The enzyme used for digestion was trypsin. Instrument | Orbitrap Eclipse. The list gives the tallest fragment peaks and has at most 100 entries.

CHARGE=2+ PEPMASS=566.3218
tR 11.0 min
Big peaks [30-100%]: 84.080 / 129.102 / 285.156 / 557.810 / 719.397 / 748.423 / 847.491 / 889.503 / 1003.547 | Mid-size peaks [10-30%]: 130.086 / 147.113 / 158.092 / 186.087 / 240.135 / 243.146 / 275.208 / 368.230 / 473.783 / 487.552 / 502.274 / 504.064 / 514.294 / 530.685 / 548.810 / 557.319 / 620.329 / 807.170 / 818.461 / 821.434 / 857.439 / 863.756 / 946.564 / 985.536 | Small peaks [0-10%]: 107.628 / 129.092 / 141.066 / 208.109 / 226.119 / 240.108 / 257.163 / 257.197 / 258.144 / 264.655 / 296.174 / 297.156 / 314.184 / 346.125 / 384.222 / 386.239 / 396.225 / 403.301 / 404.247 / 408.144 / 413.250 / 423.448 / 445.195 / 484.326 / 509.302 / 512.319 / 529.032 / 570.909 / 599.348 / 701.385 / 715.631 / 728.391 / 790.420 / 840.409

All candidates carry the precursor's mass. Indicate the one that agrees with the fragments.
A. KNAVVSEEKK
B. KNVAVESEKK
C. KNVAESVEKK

Answer: A
Matched b and y ions by option: 17 for A, 15 for B and 13 for C.

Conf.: confident
Marked peaks: 129.10 is y1-H2O, 1003.55 is y9, 557.81 is precursor-NH3^2+, 889.50 is y8, 84.08 is Imm-K-NH3, 285.16 is int. NAV, 719.40 is y6, 158.09 is int. NA-CO, 818.46 is y7, 275.21 is y2, 147.11 is y1, 557.32 is precursor-H2O^2+, 620.33 is y5, 186.09 is int. NA, 857.44 is b8, 985.54 is b9, 240.14 is int. EK-H2O, 130.09 is y1-NH3, 502.27 is y9^2+, 243.15 is b2, 512.32 is b5, 728.39 is b7, 701.39 is y6-H2O, 396.23 is b4-NH3, 386.24 is y3-H2O, 226.12 is b2-NH3, 346.13 is int. SEE, 297.16 is b3-NH3, 314.18 is b3, 445.20 is int. VSEE, 296.17 is b3-H2O, 404.25 is y3, 257.20 is y2-H2O, 413.25 is b4, 484.33 is a5, 258.14 is int. EK, 840.41 is b8-NH3, 599.35 is b6, 384.22 is int. NAVV